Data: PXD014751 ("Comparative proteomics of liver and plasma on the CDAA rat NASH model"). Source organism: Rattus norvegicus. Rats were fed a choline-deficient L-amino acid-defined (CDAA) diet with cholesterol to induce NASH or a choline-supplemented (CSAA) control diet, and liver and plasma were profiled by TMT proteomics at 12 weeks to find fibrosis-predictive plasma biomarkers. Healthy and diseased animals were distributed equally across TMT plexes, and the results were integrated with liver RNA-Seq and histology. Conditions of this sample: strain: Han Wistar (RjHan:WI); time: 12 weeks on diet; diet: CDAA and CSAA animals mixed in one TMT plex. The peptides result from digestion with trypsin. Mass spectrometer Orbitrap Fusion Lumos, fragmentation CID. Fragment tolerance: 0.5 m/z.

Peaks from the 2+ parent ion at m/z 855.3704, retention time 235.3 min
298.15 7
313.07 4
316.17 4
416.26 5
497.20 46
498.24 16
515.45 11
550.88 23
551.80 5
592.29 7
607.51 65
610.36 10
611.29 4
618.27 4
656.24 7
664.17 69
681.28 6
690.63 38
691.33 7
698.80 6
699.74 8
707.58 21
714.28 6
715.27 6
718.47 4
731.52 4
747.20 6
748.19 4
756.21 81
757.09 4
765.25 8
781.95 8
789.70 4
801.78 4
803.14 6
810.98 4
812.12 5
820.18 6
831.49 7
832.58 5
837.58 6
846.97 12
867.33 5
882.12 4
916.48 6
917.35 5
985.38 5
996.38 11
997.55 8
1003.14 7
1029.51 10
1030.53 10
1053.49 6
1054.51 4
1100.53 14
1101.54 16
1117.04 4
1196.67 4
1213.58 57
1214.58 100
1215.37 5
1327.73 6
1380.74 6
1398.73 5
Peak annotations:
m/z 313.07: y2+ +MY
m/z 497.20: y4+ +PS
m/z 714.28: y6+ +GC[Carbamidomethyl]
m/z 867.33: b5+
m/z 996.38: b6+ +E
m/z 1053.49: b7+ +G
m/z 1213.58: b8+ +C[Carbamidomethyl]
m/z 498.24: y4+ 13C
m/z 997.55: b6+ 13C
m/z 1054.51: b7+ 13C
Likeliest peptide: [TMT6plex]-FLDDFEGC[Carbamidomethyl]PSMY
Chance of being right: 65%